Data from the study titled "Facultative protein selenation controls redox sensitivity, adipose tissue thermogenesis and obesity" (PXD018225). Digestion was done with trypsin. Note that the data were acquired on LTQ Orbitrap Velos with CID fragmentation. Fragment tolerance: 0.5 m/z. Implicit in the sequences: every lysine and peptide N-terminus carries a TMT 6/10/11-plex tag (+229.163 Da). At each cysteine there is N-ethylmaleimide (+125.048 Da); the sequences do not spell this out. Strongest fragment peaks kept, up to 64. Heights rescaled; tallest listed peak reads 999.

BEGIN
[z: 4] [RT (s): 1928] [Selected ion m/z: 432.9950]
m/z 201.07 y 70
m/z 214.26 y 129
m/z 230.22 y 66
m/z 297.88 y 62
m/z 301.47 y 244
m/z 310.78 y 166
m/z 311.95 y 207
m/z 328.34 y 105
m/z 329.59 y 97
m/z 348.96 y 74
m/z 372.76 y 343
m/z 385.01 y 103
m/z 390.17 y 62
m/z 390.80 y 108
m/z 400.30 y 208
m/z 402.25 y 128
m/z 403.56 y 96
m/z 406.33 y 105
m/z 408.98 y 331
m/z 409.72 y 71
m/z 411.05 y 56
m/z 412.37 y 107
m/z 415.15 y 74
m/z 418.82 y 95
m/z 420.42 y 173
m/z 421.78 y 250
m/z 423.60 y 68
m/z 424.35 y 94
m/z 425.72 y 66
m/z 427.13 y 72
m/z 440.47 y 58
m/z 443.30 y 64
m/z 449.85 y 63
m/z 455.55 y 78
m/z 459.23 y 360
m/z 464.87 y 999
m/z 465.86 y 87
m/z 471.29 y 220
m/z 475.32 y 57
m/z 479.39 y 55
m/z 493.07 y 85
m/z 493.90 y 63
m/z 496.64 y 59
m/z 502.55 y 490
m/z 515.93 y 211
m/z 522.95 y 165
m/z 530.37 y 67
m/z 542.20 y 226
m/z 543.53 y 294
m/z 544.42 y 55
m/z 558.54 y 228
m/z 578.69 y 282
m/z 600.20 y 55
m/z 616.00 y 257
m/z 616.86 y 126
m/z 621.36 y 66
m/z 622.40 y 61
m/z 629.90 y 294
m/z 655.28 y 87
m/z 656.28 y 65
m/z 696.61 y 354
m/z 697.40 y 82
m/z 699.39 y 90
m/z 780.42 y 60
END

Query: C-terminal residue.
R, that is, arginine.

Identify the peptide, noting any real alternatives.
#1 GLACLHHLQNLR 0.99

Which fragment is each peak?
y3 +NLR 402.25 | y4 +Q 530.37 | y6 +HL 780.42 | y6^2+ 390.80 | y7^2+ +H 459.23 | y8^2+ +L 515.93 | y9^2+ +C 629.90 | y9^3+ 420.42 | b2 +GL 400.30 | b3 +A 471.29 | b4 +C 699.39

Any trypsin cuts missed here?
None were missed.

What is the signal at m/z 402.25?
The peak at m/z 402.25 is the ion y3, which here means the last 3 residues (NLR), charge 1+.

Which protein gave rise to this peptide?
Distal membrane-arm assembly complex protein 2 (Dmac2, Q9D7K5), residues 192 to 203.

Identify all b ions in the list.
b2, b3 and b4.